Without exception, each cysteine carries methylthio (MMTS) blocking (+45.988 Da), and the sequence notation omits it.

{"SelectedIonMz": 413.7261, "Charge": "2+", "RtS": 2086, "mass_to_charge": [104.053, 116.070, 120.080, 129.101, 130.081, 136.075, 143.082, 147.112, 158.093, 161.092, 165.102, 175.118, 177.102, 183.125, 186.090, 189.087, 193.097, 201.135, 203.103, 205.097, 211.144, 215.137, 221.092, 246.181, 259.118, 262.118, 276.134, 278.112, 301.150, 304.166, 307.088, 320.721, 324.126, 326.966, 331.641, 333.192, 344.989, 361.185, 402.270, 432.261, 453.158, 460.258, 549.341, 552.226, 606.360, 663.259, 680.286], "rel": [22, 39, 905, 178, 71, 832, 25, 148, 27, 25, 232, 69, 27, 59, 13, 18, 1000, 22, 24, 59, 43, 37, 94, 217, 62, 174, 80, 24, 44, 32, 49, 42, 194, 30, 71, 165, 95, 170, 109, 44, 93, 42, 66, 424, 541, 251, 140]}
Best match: GYGFGVVK (99%)
Mods: none
Precursor mass error: -1.0 ppm
Matched intensity: 64%
Cleavages seen: 5 of 7
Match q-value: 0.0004
Neutral mass: 825.438 Da
Order not shown by the fragments: G1-Y2, G5-V6
Peaks accounted for: 147.112 [y1] | 246.181 [y2] | 402.270 [y4] | 549.341 [y5] | 606.360 [y6] | 221.092 [b2] | 278.112 [b3] | 129.101 [y1-H2O] | 193.097 [a2] | 177.102 [internal GF-CO] | 205.097 [internal GF] | 262.118 [internal GFG] | 304.166 [internal FGV] | 361.185 [internal GFGV] | 120.080 [Imm-F] | 136.075 [Imm-Y]

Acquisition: Organism: Acipenser baerii. The digestion used trypsin. Instrument: Orbitrap Exploris 480.